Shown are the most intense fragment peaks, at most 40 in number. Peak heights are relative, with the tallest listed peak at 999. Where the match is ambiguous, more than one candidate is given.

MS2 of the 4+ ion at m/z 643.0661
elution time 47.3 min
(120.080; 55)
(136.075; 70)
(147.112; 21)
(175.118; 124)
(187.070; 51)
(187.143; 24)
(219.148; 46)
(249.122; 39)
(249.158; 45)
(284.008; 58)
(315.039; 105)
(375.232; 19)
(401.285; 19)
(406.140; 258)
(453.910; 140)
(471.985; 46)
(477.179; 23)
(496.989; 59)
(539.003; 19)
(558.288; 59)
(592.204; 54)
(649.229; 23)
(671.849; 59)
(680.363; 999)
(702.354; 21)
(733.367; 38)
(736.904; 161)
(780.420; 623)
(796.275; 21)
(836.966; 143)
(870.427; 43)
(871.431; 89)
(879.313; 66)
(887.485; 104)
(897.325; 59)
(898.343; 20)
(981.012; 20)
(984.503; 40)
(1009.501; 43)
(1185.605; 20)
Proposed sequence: EFM[Oxidation]ADGETISLPGNREGFLWKR
Probability: 90%
Mods: oxidation on M3; Chemical formula: C114H173N31O35S; Calculated monoisotopic mass: 2568.2431 Da; Intensity explained: 76%; Bonds covered: 6 of 21; Neutral mass: 2568.235 Da; Residues the ladder does not order: E1-E7, P12-K21
Fragment ions: 120.080: immonium F | 175.118: y1 | 187.070: int AD | 249.122: a2 | 406.140: b3-H2O | 453.910: y11 3+ | 477.179: b4-H2O | 592.204: b5-H2O | 649.229: b6-H2O | 671.849: y11-NH3 2+ | 680.363: y11 2+ | 736.904: y12 2+ | 780.420: y13 2+ | 796.275: b7 | 836.966: y14 2+ | 879.313: b8-H2O | 887.485: y15 2+ | 897.325: b8

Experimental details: Biological source: Homo sapiens. Digestion of the proteins employed trypsin. The spectra were recorded with HCD fragmentation.